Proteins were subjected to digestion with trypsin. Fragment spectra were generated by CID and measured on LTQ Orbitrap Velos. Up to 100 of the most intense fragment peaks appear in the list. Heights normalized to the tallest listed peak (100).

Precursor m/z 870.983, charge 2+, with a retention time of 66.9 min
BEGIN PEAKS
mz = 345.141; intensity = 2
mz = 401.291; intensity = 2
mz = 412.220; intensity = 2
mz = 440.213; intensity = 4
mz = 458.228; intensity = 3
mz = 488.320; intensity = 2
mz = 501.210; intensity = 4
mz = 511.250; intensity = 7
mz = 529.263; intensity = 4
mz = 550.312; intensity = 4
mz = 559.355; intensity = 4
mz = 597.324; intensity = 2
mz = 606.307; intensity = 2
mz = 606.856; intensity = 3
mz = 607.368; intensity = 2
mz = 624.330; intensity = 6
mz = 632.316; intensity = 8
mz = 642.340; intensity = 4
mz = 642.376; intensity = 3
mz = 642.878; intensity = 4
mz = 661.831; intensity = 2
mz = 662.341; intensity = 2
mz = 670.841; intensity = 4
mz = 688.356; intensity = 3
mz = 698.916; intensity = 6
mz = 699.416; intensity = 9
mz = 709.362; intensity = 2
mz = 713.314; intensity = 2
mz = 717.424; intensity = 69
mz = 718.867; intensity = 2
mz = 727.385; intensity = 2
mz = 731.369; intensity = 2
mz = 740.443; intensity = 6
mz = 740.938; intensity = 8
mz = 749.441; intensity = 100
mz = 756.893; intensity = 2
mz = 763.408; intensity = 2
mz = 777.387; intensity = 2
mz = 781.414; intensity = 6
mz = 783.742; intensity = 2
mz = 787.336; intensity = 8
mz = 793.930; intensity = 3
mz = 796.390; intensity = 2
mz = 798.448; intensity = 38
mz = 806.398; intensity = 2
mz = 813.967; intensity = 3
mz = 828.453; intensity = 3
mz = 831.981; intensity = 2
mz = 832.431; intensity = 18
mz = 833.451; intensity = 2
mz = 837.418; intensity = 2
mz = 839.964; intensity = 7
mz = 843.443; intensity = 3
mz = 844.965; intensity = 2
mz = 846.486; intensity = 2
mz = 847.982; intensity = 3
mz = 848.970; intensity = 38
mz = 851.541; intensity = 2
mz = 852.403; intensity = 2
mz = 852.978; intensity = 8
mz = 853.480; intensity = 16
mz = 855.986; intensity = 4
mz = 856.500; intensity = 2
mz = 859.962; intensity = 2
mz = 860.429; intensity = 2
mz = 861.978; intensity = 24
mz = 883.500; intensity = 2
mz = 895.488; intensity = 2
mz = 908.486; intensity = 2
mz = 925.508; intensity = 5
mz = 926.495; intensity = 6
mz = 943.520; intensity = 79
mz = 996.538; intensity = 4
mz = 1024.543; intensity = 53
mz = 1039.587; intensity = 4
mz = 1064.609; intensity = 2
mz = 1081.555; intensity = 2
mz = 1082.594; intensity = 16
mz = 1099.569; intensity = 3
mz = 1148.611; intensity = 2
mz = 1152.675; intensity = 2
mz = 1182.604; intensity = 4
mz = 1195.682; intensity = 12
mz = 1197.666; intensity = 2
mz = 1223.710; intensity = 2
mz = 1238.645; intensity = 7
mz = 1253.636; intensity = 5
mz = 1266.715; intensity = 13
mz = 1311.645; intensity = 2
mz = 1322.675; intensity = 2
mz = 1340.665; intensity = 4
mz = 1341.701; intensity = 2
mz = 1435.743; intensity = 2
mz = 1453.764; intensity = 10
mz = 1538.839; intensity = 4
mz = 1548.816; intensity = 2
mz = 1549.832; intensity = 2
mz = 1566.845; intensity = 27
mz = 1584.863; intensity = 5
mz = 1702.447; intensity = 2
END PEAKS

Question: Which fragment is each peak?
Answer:
ion	m/z
y3	401.291
y4	488.320
y5	559.355
y7	717.424
y9	943.520
y10^2	550.312
y11^2	606.856
y12^2	642.376
y13^2	698.916
y14^2	749.441
y15^2	813.967
b4	345.141
b5	458.228
b6	529.263
b7	642.340
b8	798.448
b9	895.488
b10	1024.543
b11	1081.555
b12	1182.604
b13	1253.636
b14	1340.665
b14^2	670.841
b15	1453.764
b15^2	727.385
b16	1566.845
y7-H2O	699.416
y8-H2O	828.453
y9-H2O	925.508
y9-NH3	926.495
y10-NH3	1082.594
y11-NH3	1195.682
y12-NH3	1266.715
y14-H2O^2	740.443
y14-NH3^2	740.938
b5-H2O	440.213
b6-H2O	511.250
b7-H2O	624.330
b8-NH3	781.414
b14-H2O	1322.675
b14-H2O^2	661.831
b14-NH3^2	662.341
b15-H2O	1435.743
b15-NH3^2	718.867
b16-H2O	1548.816
b16-NH3	1549.832
prec-H2O^2	861.978
y12^2+i	642.878

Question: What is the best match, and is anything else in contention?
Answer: {"GGETLALRPEGTASLLR": "high, 99%"}

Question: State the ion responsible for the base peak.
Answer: m/z 749.441 is assigned as y14^2, that is, the last 14 residues (TLALRPEGTASLLR), charge 2+.

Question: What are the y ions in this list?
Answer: y3, y4, y5, y7, y9, y10, y11, y12, y13, y14 and y15.

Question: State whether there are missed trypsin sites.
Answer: There are none.